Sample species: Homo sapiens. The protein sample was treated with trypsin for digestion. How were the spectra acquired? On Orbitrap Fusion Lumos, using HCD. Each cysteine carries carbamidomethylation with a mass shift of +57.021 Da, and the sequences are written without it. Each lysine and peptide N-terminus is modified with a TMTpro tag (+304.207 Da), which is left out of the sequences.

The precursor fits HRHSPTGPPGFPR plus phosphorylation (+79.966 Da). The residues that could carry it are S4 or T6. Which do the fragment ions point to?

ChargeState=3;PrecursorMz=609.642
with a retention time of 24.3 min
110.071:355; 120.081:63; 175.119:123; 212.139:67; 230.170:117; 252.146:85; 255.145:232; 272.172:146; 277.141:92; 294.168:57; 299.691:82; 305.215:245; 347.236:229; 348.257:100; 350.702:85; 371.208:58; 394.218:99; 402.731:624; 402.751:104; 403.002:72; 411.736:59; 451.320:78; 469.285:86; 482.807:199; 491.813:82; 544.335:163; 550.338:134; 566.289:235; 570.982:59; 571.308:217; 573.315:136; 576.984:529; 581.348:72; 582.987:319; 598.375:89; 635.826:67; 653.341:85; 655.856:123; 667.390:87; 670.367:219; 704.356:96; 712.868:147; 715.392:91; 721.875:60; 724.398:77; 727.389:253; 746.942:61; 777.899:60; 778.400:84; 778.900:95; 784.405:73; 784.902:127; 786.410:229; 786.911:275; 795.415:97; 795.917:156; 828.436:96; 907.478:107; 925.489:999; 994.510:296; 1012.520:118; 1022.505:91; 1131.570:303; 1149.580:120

The ion evidence from y8+ at 828.436 and y9+ at 925.489 matches a modified S4 and not a modification on T6. The modification resides on S4; written in full, HRHS(ph)PTGPPGFPR.

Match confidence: secure
Peak labels:
H immonium: 110.071
F immonium: 120.081
y1+: 175.119
y2-NH3+: 255.145
y2+: 272.172
internal RH: 294.168
b2++: 299.691
whole tag: 305.215
b4-H3PO4++: 402.731
y11-H3PO4++: 566.289
y5+: 573.315
parent-H3PO4+++: 576.984
b2-NH3+: 581.348
b2+: 598.375
y6-NH3+: 653.341
b10-H3PO4++: 655.856
y6+: 670.367
y7+: 727.389
y8+: 828.436
y9-H2O+: 907.478
y9+: 925.489
y10-H3PO4+: 994.510
y11-H3PO4+: 1131.570